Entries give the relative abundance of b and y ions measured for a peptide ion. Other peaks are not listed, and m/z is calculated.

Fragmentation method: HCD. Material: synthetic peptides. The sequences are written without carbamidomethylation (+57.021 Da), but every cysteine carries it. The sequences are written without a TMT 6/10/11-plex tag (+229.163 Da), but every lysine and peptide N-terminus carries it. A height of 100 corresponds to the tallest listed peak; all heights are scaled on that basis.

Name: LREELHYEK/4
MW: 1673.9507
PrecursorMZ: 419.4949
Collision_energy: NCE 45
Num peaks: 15
250.18 21 b2^2
253.16 2 y2^2
314.70 25 b3^2
343.25 16 b1
376.28 55 y1
379.22 100 b4^2
435.77 10 b5^2
499.36 4 b2
504.30 7 b6^2
505.32 46 y2
628.40 6 b3
668.38 13 y3
757.44 30 b4
805.44 2 y4
870.52 7 b5

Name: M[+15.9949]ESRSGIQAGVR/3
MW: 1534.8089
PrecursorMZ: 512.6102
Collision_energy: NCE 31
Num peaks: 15
175.12 38 y1
331.21 5 y3
375.19 5 b4^2
402.25 14 y4
472.28 10 y9^2
506.25 29 b2
515.79 100 y10^2
530.30 19 y5
567.79 10 b8^2
580.31 14 y11^2
603.31 5 b9^2
631.82 24 b10^2
681.36 24 b11^2
700.41 10 y7
787.44 14 y8

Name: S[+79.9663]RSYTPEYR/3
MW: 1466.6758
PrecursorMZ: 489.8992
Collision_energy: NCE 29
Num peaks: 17
175.12 17 y1
277.14 10 b2^2
282.64 14 y4^2
320.65 5 b3^2
333.17 2 y5^2
338.18 100 y2
397.17 3 b1
402.19 7 b4^2
452.71 13 b5^2
467.22 3 y3
536.26 6 y8^2
564.28 40 y4
565.76 41 b7^2
647.29 4 b8^2
665.33 10 y5
828.39 5 y6
915.42 5 y7

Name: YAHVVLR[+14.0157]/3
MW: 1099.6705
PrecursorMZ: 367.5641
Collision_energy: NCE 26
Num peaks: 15
189.13 20 y1
250.68 2 y4^2
301.17 71 b3^2
302.22 25 y2
319.21 8 y5^2
350.70 9 b4^2
354.73 2 y6^2
393.23 17 b1
400.24 2 b5^2
401.29 100 y3
464.27 96 b2
500.36 67 y4
601.33 48 b3
637.41 2 y5
708.45 2 y6

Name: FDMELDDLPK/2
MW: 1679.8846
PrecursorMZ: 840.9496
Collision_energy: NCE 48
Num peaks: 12
376.28 35 y1
377.24 24 b1
473.33 61 y2
492.27 100 b2
586.41 7 y3
595.32 7 y8^2
623.31 17 b3
701.44 2 y4
752.35 23 b4
865.43 4 b5
980.46 9 b6
1095.49 15 b7

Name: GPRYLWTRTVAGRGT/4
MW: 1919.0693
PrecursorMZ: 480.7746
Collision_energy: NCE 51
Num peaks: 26
120.07 19 y1
177.09 7 y2
270.68 54 b3^2
287.19 100 b1
333.19 3 y3
352.21 20 b4^2
384.24 7 b2
390.21 14 y4
408.75 19 b5^2
420.58 3 b8^3
454.26 1 b9^3
459.76 4 y9^2
461.25 37 y5
487.28 2 b10^3
501.79 11 b6^2
510.96 2 b11^3
552.31 6 b7^2
552.80 7 y10^2
560.32 27 y6
609.34 4 y11^2
630.36 4 b8^2
661.36 13 y7
816.49 4 b5
817.46 4 y8
918.51 2 y9
1103.62 2 b7